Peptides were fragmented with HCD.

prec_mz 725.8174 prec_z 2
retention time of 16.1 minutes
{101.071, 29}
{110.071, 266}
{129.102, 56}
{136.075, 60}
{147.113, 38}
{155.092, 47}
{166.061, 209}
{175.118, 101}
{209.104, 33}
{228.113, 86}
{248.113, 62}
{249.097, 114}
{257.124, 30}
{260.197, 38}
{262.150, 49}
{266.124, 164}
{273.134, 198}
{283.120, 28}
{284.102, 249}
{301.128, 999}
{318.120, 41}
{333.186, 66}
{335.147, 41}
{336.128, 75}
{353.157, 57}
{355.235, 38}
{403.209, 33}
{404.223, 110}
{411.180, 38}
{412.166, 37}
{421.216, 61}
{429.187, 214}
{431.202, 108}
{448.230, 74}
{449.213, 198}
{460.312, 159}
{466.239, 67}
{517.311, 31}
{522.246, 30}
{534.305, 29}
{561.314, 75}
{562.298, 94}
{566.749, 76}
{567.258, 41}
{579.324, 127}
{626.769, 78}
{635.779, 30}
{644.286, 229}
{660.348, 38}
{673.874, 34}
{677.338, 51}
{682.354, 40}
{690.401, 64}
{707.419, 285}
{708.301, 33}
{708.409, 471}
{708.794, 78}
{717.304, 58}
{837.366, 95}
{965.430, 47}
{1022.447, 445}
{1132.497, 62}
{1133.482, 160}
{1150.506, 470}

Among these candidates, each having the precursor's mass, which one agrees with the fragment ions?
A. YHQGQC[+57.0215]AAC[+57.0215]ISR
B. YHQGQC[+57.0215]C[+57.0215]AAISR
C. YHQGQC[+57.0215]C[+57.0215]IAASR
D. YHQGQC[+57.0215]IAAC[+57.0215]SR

C, namely YHQGQC[+57.0215]C[+57.0215]IAASR.

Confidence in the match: secure
Fragment matches: 101.071 is immonium Q; 110.071 is immonium H; 136.075 is immonium Y; 175.118 is y1; 262.150 is y2; 266.124 is int(HQ); 273.134 is a2; 283.120 is b2-H2O; 301.128 is b2; 333.186 is y3; 404.223 is y4; 411.180 is b3-H2O; 429.187 is b3; 517.311 is y5; 566.749 is y10-H2O++; 644.286 is y11++; 677.338 is y6; 717.304 is precursor-NH3++; 837.366 is y7; 965.430 is y8; 1022.447 is y9; 1132.497 is y10-H2O; 1133.482 is y10-NH3; 1150.506 is y10